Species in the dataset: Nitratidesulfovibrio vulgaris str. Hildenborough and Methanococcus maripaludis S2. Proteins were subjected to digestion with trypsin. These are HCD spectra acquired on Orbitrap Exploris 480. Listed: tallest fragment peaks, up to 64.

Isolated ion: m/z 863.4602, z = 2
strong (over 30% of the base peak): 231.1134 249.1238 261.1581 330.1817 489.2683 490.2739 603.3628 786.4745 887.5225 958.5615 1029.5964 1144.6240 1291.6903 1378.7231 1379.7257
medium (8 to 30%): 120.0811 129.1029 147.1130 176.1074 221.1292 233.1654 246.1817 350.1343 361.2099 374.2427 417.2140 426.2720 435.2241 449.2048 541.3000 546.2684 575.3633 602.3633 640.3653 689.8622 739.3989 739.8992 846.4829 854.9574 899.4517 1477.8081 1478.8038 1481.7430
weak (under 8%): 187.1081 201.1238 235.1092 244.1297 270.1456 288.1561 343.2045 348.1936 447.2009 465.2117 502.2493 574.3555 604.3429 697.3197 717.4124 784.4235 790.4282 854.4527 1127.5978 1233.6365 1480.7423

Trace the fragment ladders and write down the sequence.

The precursor is at m/z 863.4602, its charge is 2+, and its neutral mass is 1724.906 Da.

Reading from the C-terminal end, the y series starts at water plus a proton (19.018):
y1 147.1130: +128.0952 = K
y2 246.1817: +99.0687 = V
y3 361.2099: +115.0282 = D
y ion 786.4745: +425.2646 = residues left unassigned
y ion 887.5225: +101.0480 = T
y ion 958.5615: +71.0390 = A
y ion 1029.5964: +71.0349 = A
y ion 1144.6240: +115.0276 = D
y ion 1291.6903: +147.0663 = F
y ion 1378.7231: +87.0328 = S
Step from the final y ion to the whole peptide (MH+): 347.19 = residues left unassigned

b series (read from the N-terminus; start 1.007, a proton):
b2 249.1238: +248.1165 = possibly F + T (order not shown)
b3 348.1936: +99.0698 = V
b4 435.2241: +87.0305 = S
b6 697.3197: +262.0956 = possibly D + F, or M + M (order not shown)
b ion 1480.7423: +783.4226 = residues left unassigned
Step from the last b ion to MH+ less water: 227.16 = possibly K + V (order not shown)

These singly charged ions give only part of the sequence: [gap 248.1165]VSFDAAT[gap 425.2646]DVK.

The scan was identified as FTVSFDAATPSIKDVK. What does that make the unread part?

FT weighs 248.116, for the gap of 248.1165.
PSIK weighs 425.264, for the gap of 425.2646.
The whole peptide comes to 1724.899 Da, against 1724.906 measured.

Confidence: very high, 99%
Annotated peaks:
- imm. F, 120.08
- y1-H2O, 129.10
- y1, 147.11
- int. VS, 187.11
- int. TV, 201.12
- a2, 221.13
- b2-H2O, 231.11
- int. SF, 235.11
- int. KD, 244.13
- y2, 246.18
- b2, 249.12
- int. ATP, 270.15
- int. TVS, 288.16
- b3-H2O, 330.18
- b3, 348.19
- int. SFD, 350.13
- y3, 361.21
- b4-H2O, 417.21
- int. PSIK, 426.27
- b4, 435.22
- int. VSFD, 449.20
- int. PSIKD, 541.30
- int. PSIKDV, 640.37
- y13++, 689.86
- b6, 697.32
- y14++, 739.40
- y14++ isotope, 739.90
- y7, 786.47
- precursor-H2O++, 854.45
- precursor-H2O++ isotope, 854.96
- y8, 887.52
- y9, 958.56
- y10, 1029.60
- y11-NH3, 1127.60
- y11, 1144.62
- y12, 1291.69
- y13, 1378.72
- y13 isotope, 1379.73
- b14, 1480.74
- b14 isotope, 1481.74